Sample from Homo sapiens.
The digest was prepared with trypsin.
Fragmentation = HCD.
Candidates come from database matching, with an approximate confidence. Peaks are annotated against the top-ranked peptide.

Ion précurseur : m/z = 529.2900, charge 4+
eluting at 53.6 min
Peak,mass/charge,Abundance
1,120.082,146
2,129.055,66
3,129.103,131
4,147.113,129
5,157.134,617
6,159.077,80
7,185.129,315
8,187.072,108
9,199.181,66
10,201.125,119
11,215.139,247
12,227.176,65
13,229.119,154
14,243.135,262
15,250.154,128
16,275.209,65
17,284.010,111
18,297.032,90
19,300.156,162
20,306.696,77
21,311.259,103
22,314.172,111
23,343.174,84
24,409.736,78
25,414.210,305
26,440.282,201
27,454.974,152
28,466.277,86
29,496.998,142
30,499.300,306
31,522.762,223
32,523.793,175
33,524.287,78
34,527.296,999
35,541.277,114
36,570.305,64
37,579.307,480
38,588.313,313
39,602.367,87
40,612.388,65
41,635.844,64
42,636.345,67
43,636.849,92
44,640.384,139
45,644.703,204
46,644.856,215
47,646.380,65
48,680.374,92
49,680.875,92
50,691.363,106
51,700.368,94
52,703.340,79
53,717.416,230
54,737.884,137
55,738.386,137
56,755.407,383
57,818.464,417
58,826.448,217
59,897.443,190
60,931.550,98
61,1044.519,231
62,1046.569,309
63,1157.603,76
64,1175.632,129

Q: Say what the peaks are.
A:
* 147.113 = y1 +K
* 275.209 = y2 +K
* 646.380 = y5 +EEL
* 717.416 = y6 +A
* 818.464 = y7 +T
* 409.736 = y7++
* 931.550 = y8 +L
* 466.277 = y8++
* 1046.569 = y9 +N(deam)
* 523.793 = y9++
* 588.313 = y10++ +E
* 644.856 = y11++ +L
* 680.374 = y12++ +A
* 737.884 = y13++ +D
* 343.174 = b3 +ARD
* 414.210 = b4 +A
* 527.296 = b5 +I
* 640.384 = b6 +L
* 755.407 = b7 +D
* 826.448 = b8 +A
* 129.103 = y1-H2O
* 1157.603 = y10-H2O
* 579.307 = y10-H2O++
* 635.844 = y11-H2O++
* 636.345 = y11-NH3++
* 738.386 = b7-NH3
* 499.300 = a5
* 612.388 = a6
* 157.134 = internal AI-CO
* 159.077 = internal DA-CO
* 185.129 = internal AI
* 187.072 = internal DA
* 199.181 = internal IL-CO
* 201.125 = internal LD-CO
* 215.139 = internal LT
* 227.176 = internal IL
* 229.119 = internal LD
* 243.135 = internal LE
* 300.156 = internal DAI
* 314.172 = internal ALE
* 636.849 = y11-NH3++ iso1
* 680.875 = y12++ iso1

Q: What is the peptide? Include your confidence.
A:
- ARDAILDALEN(deam)LTAEELKK, confident